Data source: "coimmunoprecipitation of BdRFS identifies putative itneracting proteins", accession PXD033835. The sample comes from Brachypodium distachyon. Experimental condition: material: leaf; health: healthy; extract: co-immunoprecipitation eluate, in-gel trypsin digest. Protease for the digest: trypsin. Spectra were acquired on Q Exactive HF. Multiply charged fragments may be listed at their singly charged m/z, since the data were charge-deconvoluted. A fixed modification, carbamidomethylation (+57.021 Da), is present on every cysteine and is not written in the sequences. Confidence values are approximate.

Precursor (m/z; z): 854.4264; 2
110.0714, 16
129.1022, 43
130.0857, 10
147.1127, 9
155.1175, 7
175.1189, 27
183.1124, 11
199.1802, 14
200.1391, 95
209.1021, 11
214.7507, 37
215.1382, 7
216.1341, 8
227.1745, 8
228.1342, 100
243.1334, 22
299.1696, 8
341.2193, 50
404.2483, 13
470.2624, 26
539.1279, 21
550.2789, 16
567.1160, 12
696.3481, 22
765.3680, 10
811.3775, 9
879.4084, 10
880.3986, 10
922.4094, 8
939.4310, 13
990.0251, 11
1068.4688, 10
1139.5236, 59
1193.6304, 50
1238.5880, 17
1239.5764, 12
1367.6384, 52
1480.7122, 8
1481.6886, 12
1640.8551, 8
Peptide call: NLIEVAEQDYEKEK
Certainty: 99%
Alternative assignments: nothing close
PTMs: none
Formula: C74H118N18O28
Calculated monoisotopic mass: 1706.8363 Da
Share of listed intensity explained: 67%
Bond coverage: 10 of 13
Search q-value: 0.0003
From protein: RuBisCO large subunit-binding protein subunit beta, chloroplastic (LOC100837414, I1H1D0)
Protein positions: 404-417
Fragment annotation:
110.0714, 16 (unassigned)
129.1022, 43 (y_1-H2O)
130.0857, 10 (y_1-NH3)
147.1127, 9 (y_1)
155.1175, 7 (unassigned)
175.1189, 27 (unassigned)
183.1124, 11 (unassigned)
199.1802, 14 (internal LI-CO)
200.1391, 95 (a_2)
209.1021, 11 (unassigned)
214.7507, 37 (unassigned)
215.1382, 7 (internal IE-CO)
216.1341, 8 (unassigned)
227.1745, 8 (internal LI)
228.1342, 100 (b_2)
243.1334, 22 (internal IE)
299.1696, 8 (unassigned)
341.2193, 50 (b_3)
404.2483, 13 (y_3)
470.2624, 26 (b_4)
539.1279, 21 (unassigned)
550.2789, 16 (unassigned)
567.1160, 12 (unassigned)
696.3481, 22 (y_5)
765.3680, 10 (unassigned)
811.3775, 9 (y_6)
879.4084, 10 (unassigned)
880.3986, 10 (unassigned)
922.4094, 8 (y_7-NH3)
939.4310, 13 (y_7)
990.0251, 11 (unassigned)
1068.4688, 10 (y_8)
1139.5236, 59 (y_9)
1193.6304, 50 (unassigned)
1238.5880, 17 (y_10)
1239.5764, 12 (unassigned)
1367.6384, 52 (y_11)
1480.7122, 8 (y_12)
1481.6886, 12 (unassigned)
1640.8551, 8 (unassigned)